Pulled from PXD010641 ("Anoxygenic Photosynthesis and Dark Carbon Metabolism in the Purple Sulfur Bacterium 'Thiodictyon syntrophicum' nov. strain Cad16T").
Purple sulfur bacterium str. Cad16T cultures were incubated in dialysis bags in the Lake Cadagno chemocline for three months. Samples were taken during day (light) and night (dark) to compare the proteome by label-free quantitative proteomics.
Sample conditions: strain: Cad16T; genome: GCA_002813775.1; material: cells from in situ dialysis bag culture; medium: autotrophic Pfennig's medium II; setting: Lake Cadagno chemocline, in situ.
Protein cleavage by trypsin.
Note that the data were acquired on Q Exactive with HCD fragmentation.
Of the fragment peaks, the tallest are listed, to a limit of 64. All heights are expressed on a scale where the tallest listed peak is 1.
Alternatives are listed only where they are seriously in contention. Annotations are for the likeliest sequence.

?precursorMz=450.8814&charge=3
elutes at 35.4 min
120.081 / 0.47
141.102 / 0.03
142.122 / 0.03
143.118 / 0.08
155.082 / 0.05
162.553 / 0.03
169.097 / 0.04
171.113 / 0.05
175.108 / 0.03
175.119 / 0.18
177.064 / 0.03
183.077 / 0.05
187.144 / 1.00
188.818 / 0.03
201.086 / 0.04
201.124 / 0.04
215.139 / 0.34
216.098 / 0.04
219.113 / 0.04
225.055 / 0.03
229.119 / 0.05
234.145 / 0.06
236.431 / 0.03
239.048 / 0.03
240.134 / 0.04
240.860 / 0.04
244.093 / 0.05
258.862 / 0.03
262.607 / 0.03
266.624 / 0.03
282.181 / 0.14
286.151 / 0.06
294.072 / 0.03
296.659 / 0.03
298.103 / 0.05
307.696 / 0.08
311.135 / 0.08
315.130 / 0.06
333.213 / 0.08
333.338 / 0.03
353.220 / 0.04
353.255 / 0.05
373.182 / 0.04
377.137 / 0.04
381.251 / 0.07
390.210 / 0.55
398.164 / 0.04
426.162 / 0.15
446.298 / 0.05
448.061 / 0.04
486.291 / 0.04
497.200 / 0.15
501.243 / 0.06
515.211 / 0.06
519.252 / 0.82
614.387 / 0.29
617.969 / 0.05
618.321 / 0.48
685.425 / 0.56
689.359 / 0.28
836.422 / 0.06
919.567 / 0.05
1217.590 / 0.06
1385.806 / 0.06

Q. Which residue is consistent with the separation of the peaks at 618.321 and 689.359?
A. Gap 71.038: alanine (A), residue mass 71.037.

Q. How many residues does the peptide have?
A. The peptide is 12 residues long.

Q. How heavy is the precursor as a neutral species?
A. M = (m/z − 1.00728) × 3 = 1349.622 Da.

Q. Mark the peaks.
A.
imm(F): 120.081
int. AV-28: 143.118
int. AV: 171.113
y1: 175.119
b2-18: 183.077
b2: 201.086
int. VE-28: 201.124
int. SQ: 216.098
int. AF: 219.113
int. VE: 229.119
int. QD: 244.093
y2-17: 286.151
b3-18: 311.135
int. AQD: 315.130
y3-17: 373.182
y3: 390.210
b4-18: 426.162
b5-18: 497.200
y4-18: 501.243
b5: 515.211
y4: 519.252
y5: 618.321
y6: 689.359
y7: 836.422

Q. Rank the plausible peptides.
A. EAQDAFAVESQR - confident

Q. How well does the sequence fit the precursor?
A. The error is +0.9 ppm, given a calculated m/z of 450.8810.